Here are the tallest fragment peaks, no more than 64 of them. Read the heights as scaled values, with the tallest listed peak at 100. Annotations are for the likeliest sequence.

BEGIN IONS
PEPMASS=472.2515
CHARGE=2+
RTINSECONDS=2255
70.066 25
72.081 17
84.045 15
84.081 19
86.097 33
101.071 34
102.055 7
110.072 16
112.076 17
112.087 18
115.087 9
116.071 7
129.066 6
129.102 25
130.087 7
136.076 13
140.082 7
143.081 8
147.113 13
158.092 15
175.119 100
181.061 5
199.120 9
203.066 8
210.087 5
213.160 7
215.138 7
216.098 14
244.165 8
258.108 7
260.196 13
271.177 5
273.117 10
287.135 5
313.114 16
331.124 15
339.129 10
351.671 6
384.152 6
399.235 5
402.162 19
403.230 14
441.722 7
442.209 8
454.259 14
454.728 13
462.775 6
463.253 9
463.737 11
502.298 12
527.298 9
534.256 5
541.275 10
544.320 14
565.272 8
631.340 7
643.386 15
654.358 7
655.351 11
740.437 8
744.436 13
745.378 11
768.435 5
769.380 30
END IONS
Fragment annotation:
175.119,y1
403.230,y3
502.298,y4
631.340,y5
745.378,y6
199.120,b1
442.209,b3
541.275,b4
654.358,b5
769.380,b6
158.092,y1-17
273.117,y2-17
463.253,precursor-18^2+
463.737,precursor-17^2+
72.081,immonium V
84.045,immonium E-18
86.097,immonium L/I
102.055,immonium E
112.087,immonium R-17
Possible identities:
* [Acetyl]-RNEVLDR | 75%
* something else | 25%

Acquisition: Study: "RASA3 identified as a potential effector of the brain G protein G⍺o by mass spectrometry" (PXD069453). Derived from Mus musculus. The sample: material: whole brain lysate immunoprecipitate; treatment: anti-Gαo IP, GDP; dose: 100 µM nucleotide; extract: gel plug in-gel tryptic digest. The protein sample was treated with trypsin for digestion. Measurements were performed with Q Exactive Plus as the instrument.